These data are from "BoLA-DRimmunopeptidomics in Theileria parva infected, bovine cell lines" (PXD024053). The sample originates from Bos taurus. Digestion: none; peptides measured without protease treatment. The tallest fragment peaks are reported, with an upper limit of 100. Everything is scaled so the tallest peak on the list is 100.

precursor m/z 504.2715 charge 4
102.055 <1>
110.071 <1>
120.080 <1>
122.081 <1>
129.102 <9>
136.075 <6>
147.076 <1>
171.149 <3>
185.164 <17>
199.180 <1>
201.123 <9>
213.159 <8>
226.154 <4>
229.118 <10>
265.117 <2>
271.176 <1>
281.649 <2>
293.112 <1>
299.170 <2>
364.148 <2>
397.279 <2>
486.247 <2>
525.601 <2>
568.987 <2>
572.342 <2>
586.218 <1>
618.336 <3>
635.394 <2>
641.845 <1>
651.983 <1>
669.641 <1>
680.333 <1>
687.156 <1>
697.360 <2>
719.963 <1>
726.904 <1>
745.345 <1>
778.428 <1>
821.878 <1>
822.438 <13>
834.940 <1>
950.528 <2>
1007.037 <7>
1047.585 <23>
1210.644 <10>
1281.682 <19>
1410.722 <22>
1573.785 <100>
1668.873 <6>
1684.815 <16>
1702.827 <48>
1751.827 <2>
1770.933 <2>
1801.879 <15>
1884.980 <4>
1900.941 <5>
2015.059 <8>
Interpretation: LVVEYEAYPKPVHRQW
Estimated confidence: 0.99
Modifications: none
Chemical formula: C96H140N24O24
Monoisotopic mass: 2013.0472 Da
Mass error: +4.8 ppm
Intensity explained: 76%
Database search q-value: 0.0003
Annotation: 1573.785 is y12, 1702.827 is y13, 1047.585 is y8, 1410.722 is y11, 1281.682 is y10, 185.164 is a2, 1684.815 is y13-H2O, 822.438 is y6, 1210.644 is y9, 229.118 is internal VE, 201.123 is internal VE-CO, 213.159 is b2, 136.075 is imm Y, 226.154 is internal PK, 950.528 is y7, 265.117 is internal EY-CO, 364.148 is internal YEA, 293.112 is internal EY, 102.055 is imm E, 110.071 is imm H